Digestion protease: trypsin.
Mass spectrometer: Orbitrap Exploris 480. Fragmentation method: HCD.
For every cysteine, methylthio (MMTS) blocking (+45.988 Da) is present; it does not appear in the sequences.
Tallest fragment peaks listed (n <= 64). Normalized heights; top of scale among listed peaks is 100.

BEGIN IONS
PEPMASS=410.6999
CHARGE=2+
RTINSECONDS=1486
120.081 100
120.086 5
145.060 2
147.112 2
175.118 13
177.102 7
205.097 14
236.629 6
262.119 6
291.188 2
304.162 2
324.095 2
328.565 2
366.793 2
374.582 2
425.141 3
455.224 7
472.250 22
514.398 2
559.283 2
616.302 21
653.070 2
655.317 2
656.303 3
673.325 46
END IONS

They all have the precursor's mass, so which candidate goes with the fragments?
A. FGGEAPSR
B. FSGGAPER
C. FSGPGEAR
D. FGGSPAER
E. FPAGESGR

D: FGGSPAER. Matches among the b and y ions: 6 for A, 5 for B, 2 for C, 9 for D and 2 for E.

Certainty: 99%
Ion assignments: 120.081 [immonium F], 673.325 [y7], 472.250 [y4], 616.302 [y6], 205.097 [b2], 175.118 [y1], 455.224 [y4-NH3], 177.102 [a2], 236.629 [y4++], 262.119 [b3], 656.303 [y7-NH3], 655.317 [y7-H2O], 304.162 [y2], 559.283 [y5], 145.060 [int GS]